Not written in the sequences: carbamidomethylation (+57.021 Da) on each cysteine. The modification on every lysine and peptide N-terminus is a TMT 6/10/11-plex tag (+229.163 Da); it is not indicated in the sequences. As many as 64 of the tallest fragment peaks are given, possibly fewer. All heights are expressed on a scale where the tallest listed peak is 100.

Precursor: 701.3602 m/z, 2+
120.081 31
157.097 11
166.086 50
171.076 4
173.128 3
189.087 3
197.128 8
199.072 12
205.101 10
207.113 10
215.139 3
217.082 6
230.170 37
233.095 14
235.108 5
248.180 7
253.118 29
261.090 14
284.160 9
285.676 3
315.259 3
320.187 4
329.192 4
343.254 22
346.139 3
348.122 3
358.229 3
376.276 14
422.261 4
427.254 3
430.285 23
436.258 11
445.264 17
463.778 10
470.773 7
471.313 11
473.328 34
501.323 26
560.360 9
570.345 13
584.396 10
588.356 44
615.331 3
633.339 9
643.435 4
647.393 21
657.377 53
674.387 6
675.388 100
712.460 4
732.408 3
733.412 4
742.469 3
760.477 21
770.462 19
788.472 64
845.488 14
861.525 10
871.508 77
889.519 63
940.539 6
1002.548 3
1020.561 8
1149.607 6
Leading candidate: LSASSLTMESF
Assignment confidence: 99%
Modified residues: only the fixed ones | Formula: C58[13C]4H101N12[15N]O21S | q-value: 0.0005 | Protein match: Heterogeneous nuclear ribonucleoprotein U (HNRNPU, Q00839) | Location: 306-316 | Protein's organism: Homo sapiens | Observed mass: 1400.706 Da | Termini: one end was not made by the enzyme | Residues whose order the peaks leave open: none
Fragment annotation:
120.081 Imm-F
166.086 y1
189.087 int. ES-CO
197.128 int. LT-H2O
199.072 int. ES-H2O
205.101 int. TM-CO
215.139 int. LT
217.082 int. ES
230.170 whole tag
233.095 int. TM
235.108 y2-H2O
253.118 y2
261.090 int. ME
315.259 a1
343.254 b1
348.122 int. MES
430.285 b2
473.328 a3
501.323 b3
560.360 a4
570.345 b4-H2O
588.356 b4
647.393 a5
657.377 b5-H2O
675.388 b5
760.477 a6
770.462 b6-H2O
788.472 b6
861.525 a7
871.508 b7-H2O
889.519 b7
1002.548 b8-H2O
1020.561 b8
1149.607 b9

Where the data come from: The sample analysed here came from Homo sapiens. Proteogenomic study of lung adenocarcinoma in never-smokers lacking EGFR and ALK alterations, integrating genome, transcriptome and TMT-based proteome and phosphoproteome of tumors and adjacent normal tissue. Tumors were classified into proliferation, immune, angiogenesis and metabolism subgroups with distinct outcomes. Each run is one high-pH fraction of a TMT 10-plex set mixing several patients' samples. Sample conditions: material: lung tissue; clinical group: never-smoker lung adenocarcinoma without EGFR or ALK alteration; extract: tryptic peptides, high-pH reversed-phase fraction, global proteome; fraction: 22. Protein digestion was performed with trypsin. Acquisition details: instrument Q Exactive, fragmentation HCD.